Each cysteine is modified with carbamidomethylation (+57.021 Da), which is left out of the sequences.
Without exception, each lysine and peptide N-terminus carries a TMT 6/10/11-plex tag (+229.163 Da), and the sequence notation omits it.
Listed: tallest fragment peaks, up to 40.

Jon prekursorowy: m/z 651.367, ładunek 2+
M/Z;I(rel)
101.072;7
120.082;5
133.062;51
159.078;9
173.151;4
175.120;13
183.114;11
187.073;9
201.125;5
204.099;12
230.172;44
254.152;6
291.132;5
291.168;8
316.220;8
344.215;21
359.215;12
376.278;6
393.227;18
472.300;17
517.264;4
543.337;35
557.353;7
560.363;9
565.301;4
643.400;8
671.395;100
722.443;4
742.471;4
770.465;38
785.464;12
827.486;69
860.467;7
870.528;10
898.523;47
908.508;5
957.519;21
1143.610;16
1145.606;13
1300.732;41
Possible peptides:
1. EIAQVGAISAN: 99%
Mods: only the fixed ones; Theoretical neutral mass: 1300.7190 Da; From protein: Chaperonin GroEL (groEL, Q0KDR7); Protein's organism: Cupriavidus necator; Order not shown by the fragments: none
Ion assignments: Q immonium (101.072), y1 (133.062), int. SA (159.078), int. IS-H2O (183.114), y2-NH3 (187.073), int. IS (201.125), y2 (204.099), cleaved tag (230.172), y3 (291.132), b1 (359.215), b2 (472.300), b3 (543.337), a4 (643.400), b4 (671.395), a5 (742.471), b5 (770.465), b6 (827.486), a7 (870.528), b7 (898.523)

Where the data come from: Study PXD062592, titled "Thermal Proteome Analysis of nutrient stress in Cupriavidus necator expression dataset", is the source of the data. organism=Cupriavidus necator H16. Sample details: strain: H16; material: cells. The peptides result from digestion with trypsin. Data were collected on Q Exactive. The peak lists were processed by MaxQuant, which moves fragments of known charge to their 1+ m/z.